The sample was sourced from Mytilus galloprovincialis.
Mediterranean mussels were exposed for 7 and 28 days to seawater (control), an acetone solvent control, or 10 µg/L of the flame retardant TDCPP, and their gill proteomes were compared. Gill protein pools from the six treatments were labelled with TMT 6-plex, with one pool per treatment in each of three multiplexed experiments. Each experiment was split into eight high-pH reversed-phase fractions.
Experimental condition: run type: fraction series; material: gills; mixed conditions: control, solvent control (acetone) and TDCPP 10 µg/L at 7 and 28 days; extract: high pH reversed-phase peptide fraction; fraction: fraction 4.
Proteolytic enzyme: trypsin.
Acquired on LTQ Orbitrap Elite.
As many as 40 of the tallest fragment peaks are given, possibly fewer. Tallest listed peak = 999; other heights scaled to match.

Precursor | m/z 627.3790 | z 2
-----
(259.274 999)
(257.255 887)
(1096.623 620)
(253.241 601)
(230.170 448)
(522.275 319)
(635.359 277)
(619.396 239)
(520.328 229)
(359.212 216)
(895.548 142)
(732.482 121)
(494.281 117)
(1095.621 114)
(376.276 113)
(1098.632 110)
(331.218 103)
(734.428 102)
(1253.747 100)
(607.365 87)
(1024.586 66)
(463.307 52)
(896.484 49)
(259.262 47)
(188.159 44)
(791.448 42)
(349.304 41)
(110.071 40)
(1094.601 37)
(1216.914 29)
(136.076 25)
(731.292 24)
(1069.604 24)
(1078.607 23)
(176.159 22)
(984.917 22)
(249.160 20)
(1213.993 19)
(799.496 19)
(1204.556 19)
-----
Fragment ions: {"376.276": "y_1 +K(+229.16)", "463.307": "y_2 +S", "520.328": "y_3 +G", "619.396": "y_4 +V", "732.482": "y_5 +I", "895.548": "y_6 +Y", "359.212": "b_1 +(+229.16)-E", "522.275": "b_2 +Y", "635.359": "b_3 +I", "734.428": "b_4 +V", "791.448": "b_5 +G", "331.218": "a_1", "494.281": "a_2", "607.365": "a_3", "1253.747": "precursor", "136.076": "imm. Y", "230.170": "intact tag"}
Likeliest peptide: (+229.16)-EYIVGSK(+229.16)
Probability correct: 99%
Mods: a TMT 6/10/11-plex tag on the N-terminus and a TMT 6/10/11-plex tag on K7
Elemental formula: C52[13C]8H98N10[15N]2O16
Calculated mass: 1252.7433 Da
Mass error: +0.1 ppm
Backbone bonds with an ion: 6 of 6
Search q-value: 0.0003
Order taken from the database: none